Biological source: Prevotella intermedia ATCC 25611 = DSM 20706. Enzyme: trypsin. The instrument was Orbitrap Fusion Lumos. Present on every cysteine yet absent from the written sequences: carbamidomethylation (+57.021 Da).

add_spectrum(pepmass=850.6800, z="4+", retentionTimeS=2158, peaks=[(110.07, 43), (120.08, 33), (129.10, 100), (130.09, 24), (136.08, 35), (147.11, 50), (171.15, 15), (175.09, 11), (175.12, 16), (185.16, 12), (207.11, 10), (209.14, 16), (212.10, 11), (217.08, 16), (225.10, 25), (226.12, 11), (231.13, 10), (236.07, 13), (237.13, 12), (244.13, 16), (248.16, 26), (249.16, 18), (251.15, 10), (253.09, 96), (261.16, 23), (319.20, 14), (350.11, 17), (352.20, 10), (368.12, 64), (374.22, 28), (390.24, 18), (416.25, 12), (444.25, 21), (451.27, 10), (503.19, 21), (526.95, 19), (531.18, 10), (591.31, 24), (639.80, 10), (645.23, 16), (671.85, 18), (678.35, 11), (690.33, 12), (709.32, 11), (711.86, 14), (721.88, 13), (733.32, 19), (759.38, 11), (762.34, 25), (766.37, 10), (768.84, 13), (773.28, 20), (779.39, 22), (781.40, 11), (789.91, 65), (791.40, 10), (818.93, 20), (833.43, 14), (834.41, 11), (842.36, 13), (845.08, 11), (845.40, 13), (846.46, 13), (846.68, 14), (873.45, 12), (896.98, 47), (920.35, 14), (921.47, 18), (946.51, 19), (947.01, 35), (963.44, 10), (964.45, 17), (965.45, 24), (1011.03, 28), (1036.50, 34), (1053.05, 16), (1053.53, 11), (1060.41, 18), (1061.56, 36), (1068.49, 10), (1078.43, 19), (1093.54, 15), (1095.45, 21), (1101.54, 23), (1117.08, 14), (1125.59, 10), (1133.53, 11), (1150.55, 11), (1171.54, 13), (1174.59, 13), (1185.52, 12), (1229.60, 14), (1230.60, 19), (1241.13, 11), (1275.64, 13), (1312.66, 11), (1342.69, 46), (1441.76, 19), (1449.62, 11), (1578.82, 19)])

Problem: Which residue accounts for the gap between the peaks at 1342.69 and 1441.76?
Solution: A difference of 99.07 is observed; it matches valine (V), residue mass 99.07.

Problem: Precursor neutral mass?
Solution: Using (m/z − 1.00728) × 4, the mass is 3398.691 Da.

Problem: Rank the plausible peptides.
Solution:
1. KSEVFSTAADNQTEVTIHVLQGERPMAAQNK: 99%

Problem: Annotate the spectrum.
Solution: 110.07 (H immonium) | 120.08 (F immonium) | 129.10 (y1-H2O) | 130.09 (y1-NH3) | 147.11 (y1) | 209.14 (int. HV-CO) | 217.08 (int. SE) | 237.13 (int. HV) | 244.13 (y2-NH3) | 251.15 (int. IH) | 261.16 (y2) | 352.20 (int. TIH) | 416.25 (a4) | 444.25 (b4) | 451.27 (int. VTIH) | 526.95 (y14³⁺) | 591.31 (b5) | 639.80 (b12²⁺) | 671.85 (y12²⁺) | 678.35 (b6) | 690.33 (b13²⁺) | 759.38 (y7) | 779.39 (b7) | 781.40 (y14-NH3²⁺) | 789.91 (y14²⁺) | 846.46 (y15²⁺) | 896.98 (y16²⁺) | 921.47 (b9) | 946.51 (y17²⁺) | 947.01 (y17²⁺+i) | 1011.03 (y18²⁺) | 1036.50 (b10) | 1053.05 (y19-NH3²⁺) | 1061.56 (y19²⁺) | 1101.54 (y10) | 1117.08 (y20-NH3²⁺) | 1125.59 (y20²⁺) | 1229.60 (y11) | 1230.60 (y11+i) | 1275.64 (y23²⁺) | 1312.66 (b24-NH3²⁺) | 1342.69 (y12) | 1441.76 (y13) | 1578.82 (y14)